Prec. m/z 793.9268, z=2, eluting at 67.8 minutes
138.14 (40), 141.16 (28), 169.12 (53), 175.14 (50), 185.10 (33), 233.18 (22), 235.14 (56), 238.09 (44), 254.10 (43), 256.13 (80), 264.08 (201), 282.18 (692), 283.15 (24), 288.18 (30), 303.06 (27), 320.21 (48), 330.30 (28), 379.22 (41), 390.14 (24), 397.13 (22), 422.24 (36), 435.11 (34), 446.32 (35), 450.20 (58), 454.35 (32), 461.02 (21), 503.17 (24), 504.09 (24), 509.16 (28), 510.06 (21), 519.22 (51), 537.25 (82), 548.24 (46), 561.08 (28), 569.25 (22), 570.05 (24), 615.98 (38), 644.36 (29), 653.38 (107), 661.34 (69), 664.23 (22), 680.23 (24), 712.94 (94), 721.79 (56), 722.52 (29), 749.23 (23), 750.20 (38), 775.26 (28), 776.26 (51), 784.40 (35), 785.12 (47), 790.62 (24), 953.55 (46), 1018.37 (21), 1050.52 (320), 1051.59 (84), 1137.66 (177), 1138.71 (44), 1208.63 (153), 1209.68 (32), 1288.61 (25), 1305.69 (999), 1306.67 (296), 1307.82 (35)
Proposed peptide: SGHPASPYEIIFLR (90%)
Chemical formula: C74H111N19O20; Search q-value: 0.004; Neutral mass: 1585.839 Da; Specificity: one end was not made by the enzyme; Order not fixed by the main ion series: S1-H3, I11-F12
Peak annotations: 175.14 -> y1 | 254.10 -> a3 | 264.08 -> b3-H2O | 282.18 -> b3 | 288.18 -> y2 | 379.22 -> b4 | 422.24 -> a5 | 450.20 -> b5 | 509.16 -> a6 | 519.22 -> b6-H2O | 537.25 -> b6 | 548.24 -> y4 | 653.38 -> y11^2+ | 661.34 -> y5 | 712.94 -> y12-H2O^2+ | 790.62 -> y6 | 953.55 -> y7 | 1050.52 -> y8 | 1051.59 -> y8 iso1 | 1137.66 -> y9 | 1138.71 -> y9 iso1 | 1208.63 -> y10 | 1209.68 -> y10 iso1 | 1288.61 -> y11-NH3 | 1305.69 -> y11 | 1306.67 -> y11 iso1

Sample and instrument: The sample was obtained from Sus scrofa domesticus. Conditions of this sample: strain: Duroc; material: seminal plasma extracellular vesicles; method: nano-LC C18, Orbitrap Fusion Lumos, positive mode, data-dependent acquisition. enzyme=trypsin. Fragmentation method: HCD. Low-resolution MS/MS; allow 0.5 m/z on fragment masses.